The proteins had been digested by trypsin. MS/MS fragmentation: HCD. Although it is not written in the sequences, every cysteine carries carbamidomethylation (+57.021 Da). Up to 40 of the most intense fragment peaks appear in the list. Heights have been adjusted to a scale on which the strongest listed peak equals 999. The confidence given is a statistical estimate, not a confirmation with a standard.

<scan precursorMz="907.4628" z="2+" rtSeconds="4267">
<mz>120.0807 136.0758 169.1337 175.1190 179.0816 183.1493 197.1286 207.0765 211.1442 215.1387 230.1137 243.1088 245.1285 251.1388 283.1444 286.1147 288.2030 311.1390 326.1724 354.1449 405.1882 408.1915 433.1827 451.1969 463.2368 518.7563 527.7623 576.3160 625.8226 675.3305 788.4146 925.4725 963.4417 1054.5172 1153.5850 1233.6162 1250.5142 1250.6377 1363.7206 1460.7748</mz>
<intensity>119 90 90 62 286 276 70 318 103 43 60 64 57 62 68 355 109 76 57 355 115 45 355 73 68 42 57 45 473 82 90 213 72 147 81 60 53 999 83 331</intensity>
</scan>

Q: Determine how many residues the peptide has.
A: Residues: 14.

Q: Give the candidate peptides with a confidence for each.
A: (+43.01)-YFPIPVEHLEEEIR
Match confidence: 0.99
Could also be: none found

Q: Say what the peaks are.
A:
m/z 120.08: immonium F
m/z 136.08: immonium Y
m/z 169.13: internal PV-CO
m/z 175.12: y1
m/z 179.08: a1
m/z 183.15: internal PI-CO
m/z 197.13: internal PV
m/z 207.08: b1
m/z 211.14: internal PI
m/z 245.13: internal FP
m/z 288.20: y2
m/z 326.17: internal PVE
m/z 354.14: b2
m/z 433.18: b3-H2O
m/z 451.20: b3
m/z 463.24: y7^2
m/z 518.76: y8-H2O^2
m/z 527.76: y8^2
m/z 576.32: internal PVEHL
m/z 625.82: y10^2
m/z 675.33: y5
m/z 788.41: y6
m/z 925.47: y7
m/z 1054.52: y8
m/z 1153.59: y9
m/z 1233.62: y10-NH3
m/z 1250.64: y10
m/z 1363.72: y11
m/z 1460.77: y12

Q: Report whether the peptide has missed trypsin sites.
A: None.

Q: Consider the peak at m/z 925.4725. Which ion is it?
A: m/z 925.4725 is assigned as y7, that is, the last 7 residues (HLEEEIR), charge 1+.

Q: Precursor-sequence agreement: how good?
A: The computed m/z is 907.4596; the error is therefore +3.5 ppm.